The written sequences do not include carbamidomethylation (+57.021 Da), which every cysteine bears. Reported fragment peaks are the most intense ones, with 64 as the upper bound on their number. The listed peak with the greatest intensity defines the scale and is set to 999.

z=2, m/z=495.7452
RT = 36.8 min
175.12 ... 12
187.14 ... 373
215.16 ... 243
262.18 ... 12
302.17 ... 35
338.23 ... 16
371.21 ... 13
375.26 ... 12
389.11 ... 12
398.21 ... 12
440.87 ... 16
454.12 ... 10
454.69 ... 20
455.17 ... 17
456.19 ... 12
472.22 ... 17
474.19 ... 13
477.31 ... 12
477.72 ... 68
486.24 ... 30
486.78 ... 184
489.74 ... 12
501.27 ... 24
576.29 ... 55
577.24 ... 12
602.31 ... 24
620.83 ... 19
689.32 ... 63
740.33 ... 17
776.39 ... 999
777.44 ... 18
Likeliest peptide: TISSTYYR
Certainty: 0.99
Lower-ranked matches: none in contention
Error: -6.0 ppm
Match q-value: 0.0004
Protein's organism: Prymnesium parvum
Measured neutral mass: 989.476 Da
Fragment matches: {"a2+": 187.14, "b2+": 215.16, "b3+": 302.17, "precursor-H2O++": 486.78, "y3+": 501.27, "y4+": 602.31, "y5+": 689.32, "y6+": 776.39, "y6+ isotope": 777.44}

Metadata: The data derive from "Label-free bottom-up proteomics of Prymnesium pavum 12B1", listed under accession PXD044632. Sampled organism(s): Prymnesium parvum. Sample conditions: strain: 12B1; material: lyophilized cell pellet; extract: tryptic peptides (urea/SDS lysate). The protease used was trypsin. These are CID spectra acquired on Orbitrap Fusion. Fragment masses are of low resolution, good to about 0.5 m/z.